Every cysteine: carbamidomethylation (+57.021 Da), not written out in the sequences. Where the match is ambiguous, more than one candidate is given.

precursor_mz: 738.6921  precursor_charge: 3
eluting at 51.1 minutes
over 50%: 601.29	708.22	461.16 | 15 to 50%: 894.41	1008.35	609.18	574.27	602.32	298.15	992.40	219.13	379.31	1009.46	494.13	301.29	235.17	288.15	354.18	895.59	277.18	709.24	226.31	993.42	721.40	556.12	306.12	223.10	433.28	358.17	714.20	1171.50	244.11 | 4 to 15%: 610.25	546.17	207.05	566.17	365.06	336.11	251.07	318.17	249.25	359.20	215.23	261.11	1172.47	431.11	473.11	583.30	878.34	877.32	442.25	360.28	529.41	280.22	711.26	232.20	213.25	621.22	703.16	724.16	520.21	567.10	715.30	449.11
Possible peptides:
1) YATLMEWNNVDYLPQQTK (0.99)
Calculated mass: 2213.0463 Da
Matched intensity: 25%
Bond coverage: 6 of 17
Protein match: Probable hydrolase YhcX (yhcX, P54608)
Order taken from the database: Y1-A2, M5-N9, D11-L13, P14-K18
Assignments:
207.05 → a(2)
235.17 → b(2)
301.29 → y(5)++
318.17 → b(3)-H2O
336.11 → b(3)
358.17 → y(3)-H2O or y(6)++
449.11 → b(4)
546.17 → y(9)++
583.30 → y(5)-H2O
601.29 → y(5)
602.32 → y(5) 13C
877.32 → y(7) or b(7)-H2O
992.40 → y(8)
993.42 → y(8) 13C

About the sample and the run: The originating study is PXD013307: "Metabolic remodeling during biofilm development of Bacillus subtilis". Sample source (organism): Bacillus subtilis subsp. subtilis NCIB 3610 = ATCC 6051 = DSM 10. Recorded for this sample: strain: NCIB 3610; material: pellicle biofilm cells; time: 32 h. The digestion used trypsin. Ion dissociation was performed by HCD. Fragments were measured at unit resolution, so match them within 0.5 m/z.